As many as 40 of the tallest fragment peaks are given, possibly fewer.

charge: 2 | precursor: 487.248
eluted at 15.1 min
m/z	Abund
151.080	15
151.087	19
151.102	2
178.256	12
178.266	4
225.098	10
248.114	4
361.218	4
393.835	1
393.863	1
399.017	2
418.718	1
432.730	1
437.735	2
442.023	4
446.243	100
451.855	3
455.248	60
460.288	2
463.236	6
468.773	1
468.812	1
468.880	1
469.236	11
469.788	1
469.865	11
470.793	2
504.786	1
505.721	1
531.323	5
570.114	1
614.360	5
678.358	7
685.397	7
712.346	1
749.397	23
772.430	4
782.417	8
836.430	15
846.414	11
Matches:
1) HSAM[Oxidation]AVVSR (confidence 99%)
Modified residues: oxidation on M4; Molecular formula: C39H68N14O13S; Calculated monoisotopic mass: 972.4811 Da; Matched intensity: 39%; Cleavages seen: 7 of 8; Protein: E3 ubiquitin-protein ligase HECTD1 (HECTD1, Q9ULT8); Order not shown by the fragments: S8-R9
Ion assignments: {"y3": 361.218, "y4": 460.288, "y5": 531.323, "y6": 678.358, "y7": 749.397, "y8": 836.430, "y8++": 418.718, "b2": 225.098, "b7": 712.346, "y6-CH4SO": 614.360, "y7-CH4SO": 685.397, "y8-CH4SO": 772.430, "precursor-CH4SO++": 455.248}

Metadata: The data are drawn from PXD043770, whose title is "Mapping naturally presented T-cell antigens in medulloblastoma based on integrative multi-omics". This sample is of Homo sapiens origin. These are peptides measured without any protease digest. Fragment spectra were generated by CID and measured on Orbitrap Fusion Lumos.